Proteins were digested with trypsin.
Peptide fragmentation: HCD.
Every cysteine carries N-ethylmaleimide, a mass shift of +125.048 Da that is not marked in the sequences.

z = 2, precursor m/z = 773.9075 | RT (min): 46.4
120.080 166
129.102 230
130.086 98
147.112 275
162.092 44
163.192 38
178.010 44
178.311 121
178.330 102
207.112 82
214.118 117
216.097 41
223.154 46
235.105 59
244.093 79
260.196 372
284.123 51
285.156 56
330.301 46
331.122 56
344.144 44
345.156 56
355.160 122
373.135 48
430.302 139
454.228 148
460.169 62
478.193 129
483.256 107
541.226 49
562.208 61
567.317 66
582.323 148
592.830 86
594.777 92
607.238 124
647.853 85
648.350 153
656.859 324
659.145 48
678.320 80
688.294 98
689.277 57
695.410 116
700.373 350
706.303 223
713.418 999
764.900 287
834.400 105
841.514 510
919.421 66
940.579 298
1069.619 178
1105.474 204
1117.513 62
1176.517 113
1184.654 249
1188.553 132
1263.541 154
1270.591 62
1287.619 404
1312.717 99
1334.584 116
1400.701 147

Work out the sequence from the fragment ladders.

From precursor m/z 773.9075 and charge 2+, the neutral mass comes to 1545.800 Da.

y ions read from the C-terminal end; the starting point is water plus a proton (19.018):
y1 147.112: +128.094 = K
y2 260.196: +113.084 = L/I
y4 430.302: +170.106 = tentatively A + V, or G + L/I, order unknown
y ion 713.418: +283.116 = tentatively P + W, order unknown
y ion 841.514: +128.096 = K
y ion 940.579: +99.065 = V
y ion 1069.619: +129.040 = E
y ion 1184.654: +115.035 = D
y ion 1312.717: +128.063 = Q
Gap from the last y ion to MH+: 234.09 = tentatively A + Y, or F + S, order unknown

The b ladder begins at 1.007 (a proton) and is read from the N-terminus:
b2 235.105: +234.098 = tentatively A + Y, or F + S, or H + P, order unknown
b4 478.193: +243.088 = tentatively D + Q, or E + N, or G + W, order unknown
b5 607.238: +129.045 = E
b6 706.303: +99.065 = V
b7 834.400: +128.097 = K
b ion 1117.513: +283.113 = tentatively P + W, order unknown
b ion 1188.553: +71.040 = A
b ion 1287.619: +99.066 = V
b ion 1400.701: +113.082 = L/I
Delta (MH+ - H2O - last b): 128.10 = K

The steps fix <234.098>QDEVK<283.113>AVLK, where a mass stands for residues that they leave open. L = Leu or Ile.

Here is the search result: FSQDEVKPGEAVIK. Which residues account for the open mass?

FS weighs 234.100, for the gap of 234.098.
PGE weighs 283.117, for the gap of 283.113.
Total: 1545.804 Da calculated, 1545.800 Da from the precursor.

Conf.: near certain
Interpreted peaks: 120.080 [F immonium]; 129.102 [y1-H2O]; 130.086 [y1-NH3]; 147.112 [y1]; 207.112 [a2]; 216.097 [internal-SQ]; 235.105 [b2]; 244.093 [internal-QD]; 260.196 [y2]; 284.123 [internal-PGE]; 331.122 [internal-SQD]; 344.144 [internal-DEV]; 345.156 [b3-H2O]; 355.160 [internal-PGEA]; 373.135 [internal-QDE]; 430.302 [y4]; 454.228 [internal-PGEAV]; 460.169 [internal-SQDE]; 478.193 [b4]; 567.317 [internal-PGEAVI]; 592.830 [y11 2+]; 594.777 [b11 2+]; 607.238 [b5]; 647.853 [y12-H2O 2+]; 648.350 [y12-NH3 2+]; 656.859 [y12 2+]; 688.294 [b6-H2O]; 689.277 [b6-NH3]; 695.410 [y7-H2O]; 700.373 [y13 2+]; 706.303 [b6]; 713.418 [y7]; 764.900 [precursor-H2O 2+]; 834.400 [b7]; 841.514 [y8]; 940.579 [y9]; 1069.619 [y10]; 1117.513 [b10]; 1184.654 [y11]; 1188.553 [b11]; 1270.591 [b12-NH3]; 1287.619 [b12]; 1312.717 [y12]; 1400.701 [b13]